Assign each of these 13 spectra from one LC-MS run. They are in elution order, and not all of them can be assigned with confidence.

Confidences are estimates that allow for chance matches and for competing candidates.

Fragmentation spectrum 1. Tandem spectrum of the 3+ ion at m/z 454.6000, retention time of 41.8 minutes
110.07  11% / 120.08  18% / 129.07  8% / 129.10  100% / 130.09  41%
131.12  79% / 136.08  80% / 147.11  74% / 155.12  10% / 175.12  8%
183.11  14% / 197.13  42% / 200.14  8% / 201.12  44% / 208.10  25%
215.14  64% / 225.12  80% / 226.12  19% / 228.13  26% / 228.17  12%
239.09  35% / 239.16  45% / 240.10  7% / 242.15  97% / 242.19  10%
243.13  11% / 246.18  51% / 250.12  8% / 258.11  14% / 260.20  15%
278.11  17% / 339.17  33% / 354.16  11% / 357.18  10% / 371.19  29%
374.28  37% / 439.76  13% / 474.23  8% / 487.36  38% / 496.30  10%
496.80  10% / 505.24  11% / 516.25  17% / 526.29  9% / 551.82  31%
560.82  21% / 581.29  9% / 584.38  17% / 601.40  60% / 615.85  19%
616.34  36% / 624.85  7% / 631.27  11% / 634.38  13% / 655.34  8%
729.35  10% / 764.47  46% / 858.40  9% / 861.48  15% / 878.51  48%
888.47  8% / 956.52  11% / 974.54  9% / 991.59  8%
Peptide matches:
  LQELNYNLKVK (probable)
Modified residues: none; Chemical formula: C62H104N16O18; Protein's organism: Homo sapiens; Measured neutral mass: 1360.778 Da
Fragment assignments: {"y1": 147.11, "y2": 246.18, "y3": 374.28, "y4": 487.36, "y5": 601.40, "y6": 764.47, "y7": 878.51, "y7(2+)": 439.76, "y8": 991.59, "y8(2+)": 496.30, "y9(2+)": 560.82, "y10(2+)": 624.85, "b2": 242.15, "b3": 371.19, "y1-H2O": 129.10, "y1-NH3": 130.09, "y2-H2O": 228.17, "y5-NH3": 584.38, "y7-NH3": 861.48, "y9-H2O(2+)": 551.82, "y10-H2O(2+)": 615.85, "y10-NH3(2+)": 616.34, "b2-NH3": 225.12, "b3-NH3": 354.16, "b5-NH3": 581.29, "b7-NH3": 858.40, "internal LN-CO": 200.14, "internal EL-CO": 215.14, "internal LN": 228.13, "internal QE-H2O": 240.10, "internal LK": 242.19, "internal EL": 243.13, "internal NY-CO": 250.12, "internal QE": 258.11, "internal NY": 278.11, "internal ELN-H2O": 339.17, "internal ELN": 357.18, "internal LNYN": 505.24, "imm Y": 136.08, "y8(2+) iso1": 496.80}

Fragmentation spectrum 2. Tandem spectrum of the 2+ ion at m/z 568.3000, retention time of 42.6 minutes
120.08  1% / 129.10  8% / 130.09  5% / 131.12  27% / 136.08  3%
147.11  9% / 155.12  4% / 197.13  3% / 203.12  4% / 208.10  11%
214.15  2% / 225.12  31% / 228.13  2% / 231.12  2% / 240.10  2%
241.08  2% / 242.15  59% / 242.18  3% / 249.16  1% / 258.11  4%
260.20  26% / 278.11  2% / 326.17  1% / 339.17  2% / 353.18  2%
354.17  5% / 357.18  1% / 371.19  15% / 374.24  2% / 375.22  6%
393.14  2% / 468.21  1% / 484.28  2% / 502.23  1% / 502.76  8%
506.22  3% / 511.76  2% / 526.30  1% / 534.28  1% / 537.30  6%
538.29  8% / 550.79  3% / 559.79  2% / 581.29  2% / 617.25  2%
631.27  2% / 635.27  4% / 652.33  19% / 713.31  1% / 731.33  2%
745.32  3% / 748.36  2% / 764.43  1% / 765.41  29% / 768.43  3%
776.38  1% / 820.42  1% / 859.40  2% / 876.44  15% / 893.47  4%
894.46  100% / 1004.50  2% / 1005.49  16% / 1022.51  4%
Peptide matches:
  LQELNYN[Deamidated]LK (favoured)
  LQELN[Deamidated]YNLK (outside chance)
Localization is not certain.
Protein's organism: Homo sapiens; Measured neutral mass: 1134.585 Da
Fragment assignments (first sequence): {"y1": 147.11, "y2": 260.20, "y3": 375.22, "y4": 538.29, "y5": 652.33, "y6": 765.41, "y7": 894.46, "y8": 1022.51, "y8(2+)": 511.76, "b2": 242.15, "b3": 371.19, "b4": 484.28, "y1-H2O": 129.10, "y1-NH3": 130.09, "y2-H2O": 242.18, "y7-H2O": 876.44, "y8-H2O": 1004.50, "y8-NH3": 1005.49, "y8-H2O(2+)": 502.76, "b2-NH3": 225.12, "b3-H2O": 353.18, "b3-NH3": 354.17, "b5-NH3": 581.29, "a2": 214.15, "precursor-NH3(2+)": 559.79, "internal LN": 228.13, "internal QE-H2O": 240.10, "internal QE": 258.11, "internal NY": 278.11, "internal ELN-H2O": 339.17, "internal ELN": 357.18, "internal NYN[Deamidated]": 393.14, "internal LNYN[Deamidated]": 506.22, "imm Y": 136.08}

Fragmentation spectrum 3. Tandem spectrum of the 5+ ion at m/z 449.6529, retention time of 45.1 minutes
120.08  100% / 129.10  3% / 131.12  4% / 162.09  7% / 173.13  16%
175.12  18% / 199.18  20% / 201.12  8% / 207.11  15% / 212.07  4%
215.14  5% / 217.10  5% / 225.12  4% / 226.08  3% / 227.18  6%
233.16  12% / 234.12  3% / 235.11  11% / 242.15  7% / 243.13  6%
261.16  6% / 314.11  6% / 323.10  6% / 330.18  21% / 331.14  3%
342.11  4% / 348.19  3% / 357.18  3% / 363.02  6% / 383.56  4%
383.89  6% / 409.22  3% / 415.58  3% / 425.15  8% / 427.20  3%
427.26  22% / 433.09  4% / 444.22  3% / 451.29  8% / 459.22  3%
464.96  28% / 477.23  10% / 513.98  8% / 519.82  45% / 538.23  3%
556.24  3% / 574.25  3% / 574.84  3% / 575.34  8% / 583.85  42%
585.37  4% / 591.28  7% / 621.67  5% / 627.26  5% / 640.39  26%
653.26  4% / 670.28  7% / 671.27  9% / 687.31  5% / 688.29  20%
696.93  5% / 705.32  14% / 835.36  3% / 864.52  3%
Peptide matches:
  FSLENNFLLQHNIRKSKR (secure)
Modified residues: none; Chemical formula: C100H162N32O27; Protein's organism: Homo sapiens; Measured neutral mass: 2243.228 Da
Fragment assignments: {"y1": 175.12, "y7(2+)": 451.29, "y8(2+)": 519.82, "y9(2+)": 583.85, "y10(2+)": 640.39, "y10(3+)": 427.26, "y11(2+)": 696.93, "y11(3+)": 464.96, "y12(3+)": 513.98, "b2": 235.11, "b3": 348.19, "b4": 477.23, "b5": 591.28, "b6": 705.32, "y9-H2O(2+)": 574.84, "y9-NH3(2+)": 575.34, "b2-H2O": 217.10, "b3-H2O": 330.18, "b4-H2O": 459.22, "b5-NH3": 574.25, "b6-H2O": 687.31, "b6-NH3": 688.29, "b7-NH3": 835.36, "a2": 207.11, "internal SL-CO": 173.13, "internal LL-CO": 199.18, "internal SL": 201.12, "internal LE-CO": 215.14, "internal LE-H2O": 225.12, "internal LL": 227.18, "internal FL-CO": 233.16, "internal LQ": 242.15, "internal LE": 243.13, "internal FL": 261.16, "internal LEN": 357.18, "imm F": 120.08}

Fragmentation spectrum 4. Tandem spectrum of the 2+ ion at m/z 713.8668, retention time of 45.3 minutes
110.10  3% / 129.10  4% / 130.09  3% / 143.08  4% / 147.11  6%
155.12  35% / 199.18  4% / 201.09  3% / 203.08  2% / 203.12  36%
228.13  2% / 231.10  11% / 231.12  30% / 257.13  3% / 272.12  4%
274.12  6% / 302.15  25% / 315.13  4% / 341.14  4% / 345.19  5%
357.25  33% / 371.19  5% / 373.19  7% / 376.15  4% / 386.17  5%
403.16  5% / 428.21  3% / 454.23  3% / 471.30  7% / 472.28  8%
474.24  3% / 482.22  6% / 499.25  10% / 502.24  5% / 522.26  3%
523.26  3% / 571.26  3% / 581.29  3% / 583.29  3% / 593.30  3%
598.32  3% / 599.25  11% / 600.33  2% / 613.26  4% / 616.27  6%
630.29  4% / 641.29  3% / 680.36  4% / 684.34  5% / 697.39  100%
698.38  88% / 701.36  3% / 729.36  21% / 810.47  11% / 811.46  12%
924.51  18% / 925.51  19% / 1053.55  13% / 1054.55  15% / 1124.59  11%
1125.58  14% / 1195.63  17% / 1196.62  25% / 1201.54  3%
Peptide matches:
  VMAAENIPEN[Deamidated]PLK (secure)
Modified residues: deamidation on N10; Chemical formula: C62H103N15O21S; Protein's organism: Homo sapiens; Measured neutral mass: 1425.719 Da
Fragment assignments: {"y1": 147.11, "y3": 357.25, "y4": 472.28, "y6": 698.38, "y7": 811.46, "y8": 925.51, "y9": 1054.55, "y10": 1125.58, "y11": 1196.62, "b2": 231.12, "b3": 302.15, "b4": 373.19, "b5": 502.24, "b6": 616.27, "b7": 729.36, "y1-H2O": 129.10, "y1-NH3": 130.09, "y6-H2O": 680.36, "b6-NH3": 599.25, "a2": 203.12, "a4": 345.19, "a5": 474.24, "a7": 701.36, "internal AA": 143.08, "internal AE": 201.09, "internal MA": 203.08, "internal NI": 228.13, "internal AAE": 272.12, "internal MAA": 274.12, "internal AEN": 315.13, "internal AAEN": 386.17, "internal MAAE": 403.16, "internal AENI": 428.21, "internal ENIP": 454.23}

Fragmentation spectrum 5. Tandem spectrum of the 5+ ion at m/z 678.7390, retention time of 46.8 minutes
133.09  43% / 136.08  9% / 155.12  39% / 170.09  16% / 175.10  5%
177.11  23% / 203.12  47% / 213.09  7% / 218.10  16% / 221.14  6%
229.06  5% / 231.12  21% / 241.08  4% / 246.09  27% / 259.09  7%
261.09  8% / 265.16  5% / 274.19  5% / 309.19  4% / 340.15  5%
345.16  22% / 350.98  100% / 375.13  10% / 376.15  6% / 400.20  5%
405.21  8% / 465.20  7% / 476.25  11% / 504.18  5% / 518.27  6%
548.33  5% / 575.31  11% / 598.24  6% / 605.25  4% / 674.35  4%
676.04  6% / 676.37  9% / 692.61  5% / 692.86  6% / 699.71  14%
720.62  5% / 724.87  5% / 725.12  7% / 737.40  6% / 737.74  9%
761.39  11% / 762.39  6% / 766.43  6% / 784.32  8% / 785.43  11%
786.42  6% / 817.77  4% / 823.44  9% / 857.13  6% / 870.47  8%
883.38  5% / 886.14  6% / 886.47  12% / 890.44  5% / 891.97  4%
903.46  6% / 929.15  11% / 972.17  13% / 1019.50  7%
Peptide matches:
  VMNMEESTNGSLAAEFRHLQLKEQKNAGTR (probable)
Modified residues: none; Chemical formula: C141H233N45O48S2; Protein's organism: Homo sapiens; Measured neutral mass: 3388.659 Da
Fragment assignments: {"y5": 518.27, "y8": 903.46, "y17(3+)": 676.04, "y18(3+)": 699.71, "y19(3+)": 737.40, "y20(3+)": 766.43, "y21(3+)": 785.43, "y22(3+)": 823.44, "y23(3+)": 857.13, "y24(3+)": 886.14, "y25(3+)": 929.15, "y26(3+)": 972.17, "b2": 231.12, "b3": 345.16, "b5": 605.25, "a2": 203.12, "internal NME": 375.13, "internal NMEE": 504.18, "y17(3+) iso1": 676.37, "y19(3+) iso1": 737.74, "y24(3+) iso1": 886.47}

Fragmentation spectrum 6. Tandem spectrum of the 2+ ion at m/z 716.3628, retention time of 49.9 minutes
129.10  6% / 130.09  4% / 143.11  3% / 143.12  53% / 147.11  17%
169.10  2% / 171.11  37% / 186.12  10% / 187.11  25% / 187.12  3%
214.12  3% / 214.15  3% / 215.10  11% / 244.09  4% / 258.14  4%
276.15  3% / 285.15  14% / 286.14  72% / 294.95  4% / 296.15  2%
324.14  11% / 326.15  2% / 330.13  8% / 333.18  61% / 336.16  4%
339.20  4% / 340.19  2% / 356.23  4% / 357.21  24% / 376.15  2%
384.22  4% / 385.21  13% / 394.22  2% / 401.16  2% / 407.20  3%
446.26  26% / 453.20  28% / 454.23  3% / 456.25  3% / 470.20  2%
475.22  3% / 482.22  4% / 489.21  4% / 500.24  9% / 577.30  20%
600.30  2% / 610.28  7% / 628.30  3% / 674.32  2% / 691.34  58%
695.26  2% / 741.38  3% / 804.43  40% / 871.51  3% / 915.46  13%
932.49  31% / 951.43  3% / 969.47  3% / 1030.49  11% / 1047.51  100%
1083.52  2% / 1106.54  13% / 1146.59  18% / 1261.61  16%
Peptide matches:
  GLN[Deamidated]VDQLNMLGEK (secure)
Modified residues: deamidation on N3; Chemical formula: C60H102N16O22S; Protein's organism: Homo sapiens; Measured neutral mass: 1430.711 Da
Fragment assignments: {"y1": 147.11, "y2": 276.15, "y3": 333.18, "y4": 446.26, "y5": 577.30, "y6": 691.34, "y7": 804.43, "y8": 932.49, "y9": 1047.51, "y11": 1261.61, "b2": 171.11, "b3": 286.14, "b4": 385.21, "b5": 500.24, "b6": 628.30, "b7": 741.38, "y1-H2O": 129.10, "y1-NH3": 130.09, "y6-NH3": 674.32, "y8-NH3": 915.46, "y9-NH3": 1030.49, "b5-H2O": 482.22, "b6-H2O": 610.28, "a2": 143.12, "a3": 258.14, "a4": 357.21, "internal N[Deamidated]V-CO": 187.11, "internal N[Deamidated]V": 215.10, "internal DQ": 244.09, "internal N[Deamidated]VD": 330.13}

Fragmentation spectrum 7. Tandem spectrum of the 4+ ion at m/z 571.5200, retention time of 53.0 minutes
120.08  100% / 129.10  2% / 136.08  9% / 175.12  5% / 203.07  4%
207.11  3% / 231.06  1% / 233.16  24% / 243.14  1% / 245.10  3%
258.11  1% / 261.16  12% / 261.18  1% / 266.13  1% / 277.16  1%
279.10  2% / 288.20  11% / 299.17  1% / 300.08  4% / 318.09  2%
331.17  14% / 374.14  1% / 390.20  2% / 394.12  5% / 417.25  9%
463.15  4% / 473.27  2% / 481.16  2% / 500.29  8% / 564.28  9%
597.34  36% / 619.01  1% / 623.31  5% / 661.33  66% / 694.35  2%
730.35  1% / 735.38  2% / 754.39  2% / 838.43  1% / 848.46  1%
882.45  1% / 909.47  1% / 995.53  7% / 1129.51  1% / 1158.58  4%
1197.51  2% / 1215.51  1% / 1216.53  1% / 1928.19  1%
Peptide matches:
  FLEQVHQLYDDSFPM[Oxidation]EIR (probable)
Modified residues: oxidation on M15; Chemical formula: C103H151N25O32S; Protein's organism: Homo sapiens; Measured neutral mass: 2282.051 Da
Fragment assignments: {"y1": 175.12, "y2": 288.20, "y3": 417.25, "y4": 564.28, "y5": 661.33, "y5(2+)": 331.17, "b2": 261.16, "b3": 390.20, "b6": 754.39, "b7": 882.45, "b8": 995.53, "b9": 1158.58, "y4-CH4SO": 500.29, "y5-CH4SO": 597.34, "y5-CH4SO(2+)": 299.17, "a2": 233.16, "internal DS": 203.07, "internal DD": 231.06, "internal LE": 243.14, "internal PM[Oxidation]": 245.10, "internal EQ": 258.11, "internal HQ": 266.13, "internal YD": 279.10, "internal DDS-H2O": 300.08, "internal DDS": 318.09, "internal PM[Oxidation]E": 374.14, "internal YDD": 394.12, "internal YDDS": 481.16, "imm F": 120.08, "imm Y": 136.08}

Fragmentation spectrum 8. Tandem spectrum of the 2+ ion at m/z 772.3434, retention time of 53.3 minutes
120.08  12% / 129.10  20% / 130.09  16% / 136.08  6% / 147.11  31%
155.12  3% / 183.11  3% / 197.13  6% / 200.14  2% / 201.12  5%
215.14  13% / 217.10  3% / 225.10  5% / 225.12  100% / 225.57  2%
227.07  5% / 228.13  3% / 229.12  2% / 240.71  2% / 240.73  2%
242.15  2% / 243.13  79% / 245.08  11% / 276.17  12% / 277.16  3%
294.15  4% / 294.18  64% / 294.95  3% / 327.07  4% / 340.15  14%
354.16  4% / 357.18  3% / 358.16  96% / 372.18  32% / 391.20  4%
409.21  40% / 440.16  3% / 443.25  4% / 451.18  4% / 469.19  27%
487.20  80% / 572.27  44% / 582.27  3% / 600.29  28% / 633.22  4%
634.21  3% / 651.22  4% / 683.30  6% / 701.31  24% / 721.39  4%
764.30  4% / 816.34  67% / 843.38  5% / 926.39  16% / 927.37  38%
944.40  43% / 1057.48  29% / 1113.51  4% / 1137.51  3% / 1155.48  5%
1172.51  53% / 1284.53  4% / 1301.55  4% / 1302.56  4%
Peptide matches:
  [Acetyl]-SLEDLQDEYDFK (secure)
Modified residues: acetylation on the N-terminus; Chemical formula: C68H98N14O27; Protein's organism: Homo sapiens; Measured neutral mass: 1542.672 Da
Fragment assignments: {"y1": 147.11, "y2": 294.18, "y3": 409.21, "y4": 572.27, "y5": 701.31, "y6": 816.34, "y7": 944.40, "y8": 1057.48, "y9": 1172.51, "y10": 1301.55, "b2": 243.13, "b3": 372.18, "b4": 487.20, "b5": 600.29, "y1-H2O": 129.10, "y1-NH3": 130.09, "y2-H2O": 276.17, "y2-NH3": 277.16, "y3-H2O": 391.20, "y5-H2O": 683.30, "y7-H2O": 926.39, "y7-NH3": 927.37, "y9-NH3": 1155.48, "y10-NH3": 1284.53, "b2-H2O": 225.12, "b3-H2O": 354.16, "b4-H2O": 469.19, "a2": 215.14, "internal DL-CO": 201.12, "internal ED-H2O": 227.07, "internal DL": 229.12, "internal LQ": 242.15, "internal ED": 245.08, "internal LED-H2O": 340.15, "internal DLQ": 357.18, "internal LED": 358.16, "imm F": 120.08, "imm Y": 136.08, "y10 iso1": 1302.56}

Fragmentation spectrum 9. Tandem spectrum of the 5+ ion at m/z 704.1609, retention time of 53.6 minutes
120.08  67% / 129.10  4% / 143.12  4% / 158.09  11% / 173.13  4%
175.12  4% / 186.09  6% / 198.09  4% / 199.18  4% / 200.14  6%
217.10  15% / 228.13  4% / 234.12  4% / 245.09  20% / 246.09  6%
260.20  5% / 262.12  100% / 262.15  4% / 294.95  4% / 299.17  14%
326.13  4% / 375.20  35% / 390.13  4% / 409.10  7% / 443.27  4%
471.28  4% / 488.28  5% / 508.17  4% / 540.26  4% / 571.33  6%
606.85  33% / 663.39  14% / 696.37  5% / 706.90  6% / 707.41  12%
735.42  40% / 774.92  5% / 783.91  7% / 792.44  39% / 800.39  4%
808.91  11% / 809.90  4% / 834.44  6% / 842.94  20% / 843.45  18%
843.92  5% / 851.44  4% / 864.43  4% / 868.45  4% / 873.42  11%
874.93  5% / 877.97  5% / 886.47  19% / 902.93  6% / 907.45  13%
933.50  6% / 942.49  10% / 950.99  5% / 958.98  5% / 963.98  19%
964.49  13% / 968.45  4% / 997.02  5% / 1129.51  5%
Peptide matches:
  FNILGTHTKVMNMEESTNGSLAAEFRHLQLK (probable)
Modified residues: none; Chemical formula: C153H246N44O47S2; Protein's organism: Homo sapiens; Measured neutral mass: 3515.768 Da
Fragment assignments: {"y2": 260.20, "y7(2+)": 471.28, "y9(2+)": 571.33, "y10(2+)": 606.85, "y11(2+)": 663.39, "y12(2+)": 706.90, "y13(2+)": 735.42, "y14(2+)": 792.44, "y16(2+)": 886.47, "y17(2+)": 950.99, "b2": 262.12, "b3": 375.20, "b4": 488.28, "b14(2+)": 808.91, "b15(2+)": 873.42, "y1-H2O": 129.10, "y14-NH3(2+)": 783.91, "y15-NH3(2+)": 834.44, "y16-NH3(2+)": 877.97, "y17-NH3(2+)": 942.49, "b2-NH3": 245.09, "b14-NH3(2+)": 800.39, "a2": 234.12, "internal NI-CO": 200.14, "internal NI": 228.13, "internal MN": 246.09, "internal MEE": 390.13, "imm F": 120.08}

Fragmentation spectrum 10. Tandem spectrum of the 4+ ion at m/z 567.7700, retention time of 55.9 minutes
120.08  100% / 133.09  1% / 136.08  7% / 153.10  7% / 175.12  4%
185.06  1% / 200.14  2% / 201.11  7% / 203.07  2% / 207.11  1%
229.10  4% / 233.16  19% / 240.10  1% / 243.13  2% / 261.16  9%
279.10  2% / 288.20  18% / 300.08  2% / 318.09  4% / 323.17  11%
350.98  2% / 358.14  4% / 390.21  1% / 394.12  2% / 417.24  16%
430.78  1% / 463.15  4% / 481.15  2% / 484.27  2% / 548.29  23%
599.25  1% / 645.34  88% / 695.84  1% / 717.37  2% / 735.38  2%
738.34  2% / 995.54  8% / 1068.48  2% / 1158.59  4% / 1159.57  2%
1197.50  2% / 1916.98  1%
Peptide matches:
  FLEQVHQLYDDSFPMEIR via the M+1 peak (uncertain)
  FLEQ[Deamidated]VHQLYDDSFPMEIR (outside chance)
  FLEQVHQ[Deamidated]LYDDSFPMEIR (outside chance)
Protein's organism: Homo sapiens; Measured neutral mass: 2267.051 Da (M+1 peak)
Fragment assignments (first sequence): {"y1": 175.12, "y2": 288.20, "y3": 417.24, "y4": 548.29, "y5": 645.34, "y5(2+)": 323.17, "b2": 261.16, "b3": 390.21, "b8": 995.54, "b9": 1158.59, "b12(2+)": 738.34, "a2": 233.16, "internal DS-H2O": 185.06, "internal PM-CO": 201.11, "internal DS": 203.07, "internal PM": 229.10, "internal LE": 243.13, "internal YD": 279.10, "internal DDS-H2O": 300.08, "internal DDS": 318.09, "internal PME": 358.14, "internal YDD": 394.12, "internal YDDS": 481.15, "imm F": 120.08, "imm Y": 136.08}

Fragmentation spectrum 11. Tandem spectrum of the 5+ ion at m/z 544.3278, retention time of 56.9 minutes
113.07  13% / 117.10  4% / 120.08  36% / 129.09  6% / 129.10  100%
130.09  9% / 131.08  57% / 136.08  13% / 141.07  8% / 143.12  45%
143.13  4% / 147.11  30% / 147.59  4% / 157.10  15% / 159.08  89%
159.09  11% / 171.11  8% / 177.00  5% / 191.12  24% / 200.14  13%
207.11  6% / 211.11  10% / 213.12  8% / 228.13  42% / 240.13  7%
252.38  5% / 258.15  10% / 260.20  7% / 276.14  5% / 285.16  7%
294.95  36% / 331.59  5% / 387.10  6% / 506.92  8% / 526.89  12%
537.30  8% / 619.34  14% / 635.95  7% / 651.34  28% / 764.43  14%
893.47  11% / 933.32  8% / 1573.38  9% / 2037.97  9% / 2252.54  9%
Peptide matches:
  TGVQFTVKLRLLVKLQELNYNLK (probable)
Modified residues: none; Chemical formula: C126H213N33O33; Protein's organism: Homo sapiens; Measured neutral mass: 2716.603 Da
Fragment assignments: {"y1": 147.11, "y2": 260.20, "y4": 537.30, "y5": 651.34, "y6": 764.43, "y7": 893.47, "b2": 159.08, "b3": 258.15, "y1-H2O": 129.10, "y1-NH3": 130.09, "b2-H2O": 141.07, "b3-H2O": 240.13, "a2": 131.08, "internal GV": 157.10, "internal VQ-CO": 200.14, "internal VQ": 228.13, "internal QF": 276.14, "internal GVQ": 285.16, "imm F": 120.08, "imm Y": 136.08}

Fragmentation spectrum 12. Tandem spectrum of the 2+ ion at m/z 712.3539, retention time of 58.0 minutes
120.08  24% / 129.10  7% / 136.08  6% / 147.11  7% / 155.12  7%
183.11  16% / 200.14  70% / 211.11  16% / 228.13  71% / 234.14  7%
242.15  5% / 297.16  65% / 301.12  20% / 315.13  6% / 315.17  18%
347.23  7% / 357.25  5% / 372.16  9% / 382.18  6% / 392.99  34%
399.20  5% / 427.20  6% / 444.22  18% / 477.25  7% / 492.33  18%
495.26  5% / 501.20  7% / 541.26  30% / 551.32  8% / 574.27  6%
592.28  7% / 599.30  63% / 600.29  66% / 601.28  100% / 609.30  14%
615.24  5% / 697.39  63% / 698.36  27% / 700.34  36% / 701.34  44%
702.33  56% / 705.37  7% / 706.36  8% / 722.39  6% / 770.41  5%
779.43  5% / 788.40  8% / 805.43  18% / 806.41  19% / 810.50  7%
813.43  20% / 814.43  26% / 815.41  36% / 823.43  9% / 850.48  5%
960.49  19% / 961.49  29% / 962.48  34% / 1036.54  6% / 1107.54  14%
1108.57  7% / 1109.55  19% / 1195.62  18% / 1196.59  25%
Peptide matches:
  NLSFFLTPPC[Carbamidomethyl]AR via the M+1 peak (probable)
Modified residues: carbamidomethylation on C10; Chemical formula: C65H99N17O17S; Protein's organism: Homo sapiens; Measured neutral mass: 1422.693 Da (M+1 peak)
Fragment assignments: {"y5": 600.29, "y6": 701.34, "y7": 814.43, "y8": 961.49, "y9": 1108.57, "b2": 228.13, "b3": 315.17, "b5": 609.30, "b6": 722.39, "b7": 823.43, "y7-NH3(2+)": 399.20, "b2-NH3": 211.11, "b3-H2O": 297.16, "b4-H2O": 444.22, "b5-NH3": 592.28, "b6-NH3": 705.37, "b7-H2O": 805.43, "b7-NH3": 806.41, "a2": 200.14, "internal SFF": 382.18, "internal LSFF": 495.26, "imm F": 120.08}

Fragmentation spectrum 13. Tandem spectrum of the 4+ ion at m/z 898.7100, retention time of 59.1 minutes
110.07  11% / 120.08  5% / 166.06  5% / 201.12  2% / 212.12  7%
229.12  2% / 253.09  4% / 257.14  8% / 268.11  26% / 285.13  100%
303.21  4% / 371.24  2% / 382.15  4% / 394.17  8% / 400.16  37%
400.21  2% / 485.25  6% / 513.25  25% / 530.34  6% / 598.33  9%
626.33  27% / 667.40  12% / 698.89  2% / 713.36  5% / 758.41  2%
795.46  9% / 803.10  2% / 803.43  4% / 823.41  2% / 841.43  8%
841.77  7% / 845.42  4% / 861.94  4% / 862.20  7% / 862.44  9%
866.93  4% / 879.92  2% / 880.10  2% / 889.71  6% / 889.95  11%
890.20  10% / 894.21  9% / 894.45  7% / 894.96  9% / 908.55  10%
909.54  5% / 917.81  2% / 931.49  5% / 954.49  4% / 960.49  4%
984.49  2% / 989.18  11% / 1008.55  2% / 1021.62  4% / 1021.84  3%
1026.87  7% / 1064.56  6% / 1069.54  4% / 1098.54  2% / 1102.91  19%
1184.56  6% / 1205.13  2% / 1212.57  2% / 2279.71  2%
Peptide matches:
  FHDLLSQLDDQYSRFSLENNFLLQHNIRK via the M+1 peak (probable)
Modified residues: none; Chemical formula: C161H244N46O48; Protein's organism: Homo sapiens; Measured neutral mass: 3590.811 Da (M+1 peak)
Fragment assignments: {"y2": 303.21, "y4": 530.34, "y5": 667.40, "y6": 795.46, "y7": 908.55, "y8": 1021.62, "y11(2+)": 698.89, "y19(3+)": 803.10, "y24(3+)": 989.18, "y25(3+)": 1026.87, "y26(3+)": 1064.56, "y27(3+)": 1102.91, "b2": 285.13, "b3": 400.16, "b4": 513.25, "b5": 626.33, "b6": 713.36, "b7": 841.43, "b8": 954.49, "b9": 1069.54, "b10": 1184.56, "b3-H2O": 382.15, "b7-H2O": 823.41, "a2": 257.14, "a4": 485.25, "a5": 598.33, "precursor-NH3(4+)": 894.21, "internal LS": 201.12, "internal DL": 229.12, "internal HD": 253.09, "imm H": 110.07, "imm F": 120.08, "y19(3+) iso1": 803.43}

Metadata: Species: Homo sapiens. Digested with trypsin. The peptide ions were fragmented by HCD.